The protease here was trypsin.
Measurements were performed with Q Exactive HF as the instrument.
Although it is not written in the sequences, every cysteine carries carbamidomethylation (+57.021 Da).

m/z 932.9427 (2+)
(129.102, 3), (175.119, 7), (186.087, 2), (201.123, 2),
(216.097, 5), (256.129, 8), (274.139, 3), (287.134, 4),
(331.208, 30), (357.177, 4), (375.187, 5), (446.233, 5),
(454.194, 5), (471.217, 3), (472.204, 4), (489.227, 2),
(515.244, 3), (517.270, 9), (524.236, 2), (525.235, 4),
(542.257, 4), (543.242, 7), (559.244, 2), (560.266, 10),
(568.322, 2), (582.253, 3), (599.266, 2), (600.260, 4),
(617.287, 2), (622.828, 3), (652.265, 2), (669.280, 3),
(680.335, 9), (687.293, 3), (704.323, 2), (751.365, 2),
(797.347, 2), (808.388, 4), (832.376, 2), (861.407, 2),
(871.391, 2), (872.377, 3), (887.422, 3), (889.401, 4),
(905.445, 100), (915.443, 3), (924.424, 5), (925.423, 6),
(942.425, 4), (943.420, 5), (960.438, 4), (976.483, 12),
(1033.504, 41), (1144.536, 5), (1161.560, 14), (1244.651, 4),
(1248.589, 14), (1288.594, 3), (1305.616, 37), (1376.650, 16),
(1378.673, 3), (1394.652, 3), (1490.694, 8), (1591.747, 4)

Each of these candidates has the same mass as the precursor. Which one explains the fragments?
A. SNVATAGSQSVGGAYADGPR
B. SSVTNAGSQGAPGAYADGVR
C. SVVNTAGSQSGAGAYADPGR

Result: B, SSVTNAGSQGAPGAYADGVR. b and y ions matched: 1 for A, 25 for B and 1 for C.

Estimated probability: 99%
Fragment ions: y_1 at 175.119, y_3 at 331.208, y_4 at 446.233, y_5 at 517.270, y_6 at 680.335, y_7 at 751.365, y_8 at 808.388, y_9 at 905.445, y_10 at 976.483, y_11 at 1033.504, y_12 at 1161.560, y_13 at 1248.589, y_14 at 1305.616, y_15 at 1376.650, y_16 at 1490.694, y_17 at 1591.747, b_3 at 274.139, b_4 at 375.187, b_5 at 489.227, b_6 at 560.266, b_7 at 617.287, b_8 at 704.323, b_9 at 832.376, b_10 at 889.401, b_11 at 960.438, y_12-NH3 at 1144.536, y_14-NH3 at 1288.594, b_3-H2O at 256.129, b_4-H2O at 357.177, b_5-H2O at 471.217, b_5-NH3 at 472.204, b_6-H2O at 542.257, b_6-NH3 at 543.242, b_7-NH3 at 600.260, b_8-NH3 at 687.293, b_10-H2O at 871.391, b_10-NH3 at 872.377, b_11-H2O at 942.425, a_10 at 861.407, precursor-NH3++ at 924.424, int NA at 186.087, int VT at 201.123, int TN at 216.097, int TNA at 287.134, b_11-H2O isotope at 943.420